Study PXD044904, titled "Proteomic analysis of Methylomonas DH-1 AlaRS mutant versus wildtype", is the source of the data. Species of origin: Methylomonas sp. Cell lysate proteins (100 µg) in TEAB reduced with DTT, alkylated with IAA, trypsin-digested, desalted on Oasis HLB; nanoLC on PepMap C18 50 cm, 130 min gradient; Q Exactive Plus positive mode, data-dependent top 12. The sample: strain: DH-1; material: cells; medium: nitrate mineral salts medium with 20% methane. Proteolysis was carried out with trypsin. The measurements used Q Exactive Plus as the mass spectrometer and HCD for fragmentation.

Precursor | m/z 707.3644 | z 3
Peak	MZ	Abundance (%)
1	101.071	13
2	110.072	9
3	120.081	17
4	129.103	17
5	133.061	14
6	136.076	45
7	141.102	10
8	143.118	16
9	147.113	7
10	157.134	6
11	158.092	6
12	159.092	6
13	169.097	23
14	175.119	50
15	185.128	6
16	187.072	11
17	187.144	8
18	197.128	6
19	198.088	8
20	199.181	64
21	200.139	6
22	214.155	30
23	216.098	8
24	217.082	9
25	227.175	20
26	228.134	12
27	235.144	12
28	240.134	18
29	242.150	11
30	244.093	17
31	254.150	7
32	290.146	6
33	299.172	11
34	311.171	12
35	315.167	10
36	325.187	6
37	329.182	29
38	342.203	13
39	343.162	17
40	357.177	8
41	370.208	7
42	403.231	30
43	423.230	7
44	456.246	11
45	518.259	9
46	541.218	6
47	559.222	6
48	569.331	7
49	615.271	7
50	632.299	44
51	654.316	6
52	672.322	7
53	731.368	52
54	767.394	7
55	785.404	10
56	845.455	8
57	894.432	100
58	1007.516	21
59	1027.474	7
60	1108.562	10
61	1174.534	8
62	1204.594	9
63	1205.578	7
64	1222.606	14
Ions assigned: 175.119: y1 +R, 290.146: y2 +D, 403.231: y3 +L, 518.259: y4 +D, 632.299: y5 +N, 731.368: y6 +V, 894.432: y7 +Y, 1007.516: y8 +L, 1108.562: y9 +T, 1222.606: y10 +N, 227.175: b2 +LI, 342.203: b3 +D, 569.331: b6 +AGV, 785.404: b8 +SE, 158.092: y1-NH3, 615.271: y5-NH3, 1204.594: y10-H2O, 1205.578: y10-NH3, 767.394: b8-H2O, 199.181: a2, 187.072: int(DA), 198.088: int(NT-H2O), 200.139: int(IN-CO), 216.098: int(NT), 217.082: int(SE), 228.134: int(IN), 244.093: int(DAG), 311.171: int(INT-H2O), 315.167: int(AGVS), 329.182: int(INT), 343.162: int(NDL), 357.177: int(EIN), 136.076: immonium Y
Potential peptides:
- LIDAGVSEINTLYVNDLDR, near certain, 99%
PTMs: none; Theoretical neutral mass: 2119.0797 Da; Error: -3.9 ppm; Share of listed intensity explained: 68%; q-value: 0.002; Protein match: DNA-directed RNA polymerase subunit beta (rpoB, A0A291INM5); Residues: 331-349